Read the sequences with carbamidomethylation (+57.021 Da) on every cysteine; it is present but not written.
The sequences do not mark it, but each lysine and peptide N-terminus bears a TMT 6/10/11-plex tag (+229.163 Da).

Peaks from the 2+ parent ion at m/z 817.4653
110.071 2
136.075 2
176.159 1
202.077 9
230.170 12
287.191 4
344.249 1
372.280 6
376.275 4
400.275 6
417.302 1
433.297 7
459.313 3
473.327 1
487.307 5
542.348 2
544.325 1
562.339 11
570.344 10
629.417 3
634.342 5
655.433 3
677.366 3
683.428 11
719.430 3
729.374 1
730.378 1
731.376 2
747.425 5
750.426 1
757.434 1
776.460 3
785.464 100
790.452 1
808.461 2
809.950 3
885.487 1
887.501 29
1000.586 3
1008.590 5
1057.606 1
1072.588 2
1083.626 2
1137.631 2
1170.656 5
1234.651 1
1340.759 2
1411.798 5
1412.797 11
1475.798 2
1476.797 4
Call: GISM[Oxidation]IPLDEGK
ID confidence: very high
Formula: C66[13C]8H126N14[15N]2O22S
Calculated monoisotopic mass: 1632.9162 Da
Error: -0.1 ppm
Matched intensity: 79%
Neutral mass: 1632.916 Da
Stretches of unproven order: none
Assignments: 785.46 precursor-CH4SO++, 887.50 y6, 230.17 intact tag, 683.43 b5-CH4SO, 562.34 y3, 570.34 b4-CH4SO, 433.30 y2, 372.28 a2, 400.28 b2, 634.34 b4, 1008.59 b8-CH4SO, 487.31 b3, 747.43 b5, 1170.66 y9-CH4SO, 287.19 b1, 376.28 y1, 719.43 a5, 1000.59 y7, 677.37 y4, 459.31 a3, 1072.59 b8, 1083.63 y8-CH4SO, 1137.63 b9-CH4SO, 808.46 precursor-H2O++, 790.45 y5, 1234.65 y9, 544.33 y3-H2O

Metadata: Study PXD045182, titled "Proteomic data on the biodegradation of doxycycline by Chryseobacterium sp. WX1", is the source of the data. Origin (species): Chryseobacterium sp. P567. Conditions of this sample: strain: WX1; material: cells; time: 24 h; medium: doxycycline degradation medium. Proteolysis was carried out with trypsin. Mass spectrometer Orbitrap Exploris 480, fragmentation HCD.